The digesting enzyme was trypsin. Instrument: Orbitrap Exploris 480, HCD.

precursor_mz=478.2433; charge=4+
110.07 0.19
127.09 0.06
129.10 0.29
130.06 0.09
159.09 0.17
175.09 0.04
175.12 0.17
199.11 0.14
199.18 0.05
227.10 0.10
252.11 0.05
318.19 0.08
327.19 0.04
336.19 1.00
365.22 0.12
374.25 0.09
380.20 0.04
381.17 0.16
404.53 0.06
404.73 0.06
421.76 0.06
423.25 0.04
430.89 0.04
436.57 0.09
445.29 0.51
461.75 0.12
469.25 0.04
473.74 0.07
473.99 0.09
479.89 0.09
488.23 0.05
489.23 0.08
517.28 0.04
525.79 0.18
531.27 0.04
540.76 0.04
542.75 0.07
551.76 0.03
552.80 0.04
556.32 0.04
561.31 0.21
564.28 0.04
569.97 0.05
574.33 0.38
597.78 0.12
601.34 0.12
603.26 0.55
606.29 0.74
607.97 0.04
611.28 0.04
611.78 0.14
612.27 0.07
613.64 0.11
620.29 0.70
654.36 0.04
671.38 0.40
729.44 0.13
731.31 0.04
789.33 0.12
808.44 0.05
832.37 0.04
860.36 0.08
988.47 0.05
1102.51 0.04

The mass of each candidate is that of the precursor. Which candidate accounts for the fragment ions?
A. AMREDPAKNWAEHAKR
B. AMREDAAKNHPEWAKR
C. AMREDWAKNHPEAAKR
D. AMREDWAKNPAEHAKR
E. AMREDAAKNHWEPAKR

C, which is AMREDWAKNHPEAAKR.

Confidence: 0.99
Explained peaks:
336.19  y6(2+)
620.29  b10(2+)
603.26  b5
445.29  y4
671.38  y6
574.33  y5
561.31  y10(2+)
110.07  H immonium
525.79  y9(2+)
175.12  y1
159.09  W immonium
199.11  internal-PE-CO
611.78  b10-NH3(2+)
789.33  b6
461.75  y8(2+)
613.64  y15(3+)
227.10  internal-PE
436.57  y11(3+)
374.25  y3
473.99  precursor-NH3(4+)
489.23  b12(3+)
860.36  b7
473.74  precursor-H2O(4+)
542.75  b9-H2O(2+)
404.73  y7(2+)
252.11  internal-NH
569.97  y14(3+)
988.47  b8
808.44  y7
488.23  b4
1102.51  b9
556.32  y5-H2O
380.20  internal-KNH
654.36  y11(2+)
552.80  y10-NH3(2+)
611.28  b10-H2O(2+)
327.19  y6-H2O(2+)
832.37  a7
517.28  y9-NH3(2+)
175.09  a2
551.76  b9(2+)